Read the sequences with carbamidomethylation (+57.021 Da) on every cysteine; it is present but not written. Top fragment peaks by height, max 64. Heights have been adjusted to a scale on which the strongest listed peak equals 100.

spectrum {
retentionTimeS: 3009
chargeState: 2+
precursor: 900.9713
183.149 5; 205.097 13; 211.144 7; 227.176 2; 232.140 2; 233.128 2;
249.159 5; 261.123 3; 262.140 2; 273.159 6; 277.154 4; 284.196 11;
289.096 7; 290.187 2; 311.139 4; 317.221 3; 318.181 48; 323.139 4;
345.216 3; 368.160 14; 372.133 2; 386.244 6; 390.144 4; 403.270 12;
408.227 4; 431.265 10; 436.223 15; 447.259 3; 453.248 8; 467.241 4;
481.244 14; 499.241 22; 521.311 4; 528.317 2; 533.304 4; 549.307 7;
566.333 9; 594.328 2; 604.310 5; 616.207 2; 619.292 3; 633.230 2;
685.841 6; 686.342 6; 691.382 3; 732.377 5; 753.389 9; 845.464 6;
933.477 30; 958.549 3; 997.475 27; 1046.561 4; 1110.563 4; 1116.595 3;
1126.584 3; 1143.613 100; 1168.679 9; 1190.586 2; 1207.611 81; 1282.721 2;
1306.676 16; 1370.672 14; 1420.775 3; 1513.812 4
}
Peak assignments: 1143.613 [y11-CH4SO], 1207.611 [y11], 318.181 [b3], 933.477 [y9-CH4SO], 997.475 [y9], 499.241 [y9^2], 1306.676 [y12-CH4SO], 1370.672 [y12], 205.097 [b2], 403.270 [a4], 284.196 [int(GLL)], 431.265 [b4], 566.333 [a5], 753.389 [y7], 686.342 [y12^2 isotope], 685.841 [y12^2], 604.310 [y11^2], 1046.561 [y10-CH4SO], 1110.563 [y10], 467.241 [y9-CH4SO^2], 533.304 [y5], 447.259 [int(GLLY)], 691.382 [b6], 1190.586 [y11-NH3], 594.328 [b5], 290.187 [a3], 232.140 [y2]
Top hit: FGLLYPLPM[+15.9949]GYSLTGR
Probability correct: 0.99
Formula: C85H129N19O22S | Theoretical neutral mass: 1799.9280 Da | Precursor mass error: +0.0 ppm | Explained intensity: 71% | Backbone bonds with an ion: 9 of 15 | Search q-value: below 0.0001 | Protein match: Putative mitochondrial outer membrane beta-barrel protein (CTHT_0046540, G0S9N6) | Species: Chaetomium thermophilum | Observed mass: 1799.928 Da | Order taken from the database: F1-G2, P8-M9, G10-Y11, S12-T14, G15-R16

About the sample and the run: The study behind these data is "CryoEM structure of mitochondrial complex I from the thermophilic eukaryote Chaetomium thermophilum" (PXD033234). The material is from Thermochaetoides thermophila. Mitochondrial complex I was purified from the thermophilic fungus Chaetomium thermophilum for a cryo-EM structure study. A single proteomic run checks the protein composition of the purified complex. Recorded for this sample: material: purified mitochondrial complex I. The enzyme used for digestion was trypsin. Instrument: Orbitrap Fusion Lumos; fragmentation: HCD.